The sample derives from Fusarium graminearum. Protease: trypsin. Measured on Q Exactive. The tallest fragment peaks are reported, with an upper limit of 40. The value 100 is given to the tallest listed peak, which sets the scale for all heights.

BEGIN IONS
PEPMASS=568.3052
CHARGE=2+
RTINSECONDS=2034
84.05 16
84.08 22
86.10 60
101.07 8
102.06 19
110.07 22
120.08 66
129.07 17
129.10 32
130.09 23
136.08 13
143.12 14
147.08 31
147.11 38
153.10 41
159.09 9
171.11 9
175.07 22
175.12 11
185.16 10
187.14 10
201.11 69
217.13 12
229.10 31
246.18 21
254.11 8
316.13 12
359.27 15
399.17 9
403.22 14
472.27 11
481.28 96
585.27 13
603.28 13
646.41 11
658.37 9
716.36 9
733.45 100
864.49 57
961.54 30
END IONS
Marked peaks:
* 84.08 = K-NH3 immonium
* 86.10 = L/I immonium
* 129.10 = y1-H2O
* 130.09 = y1-NH3
* 147.08 = a2
* 147.11 = y1
* 175.07 = b2
* 201.11 = internal-PM-CO
* 229.10 = internal-PM
* 246.18 = y2
* 254.11 = b3-H2O
* 316.13 = internal-SPM
* 359.27 = y3
* 472.27 = y9-H2O^2
* 481.28 = y9^2
* 603.28 = internal-PMSTSV
* 646.41 = y6
* 733.45 = y7
* 864.49 = y8
* 961.54 = y9
Sequence: SSPMSTSVLVK, probability 0.99
PTMs: none
Chemical formula: C48H86N12O17S
Calculated mass: 1134.5955 Da
Error: +0.3 ppm
Share of listed intensity explained: 68%
Backbone bonds with an ion: 7 of 10
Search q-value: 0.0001
Organism: Gibberella zeae
Order taken from the database: T6-V8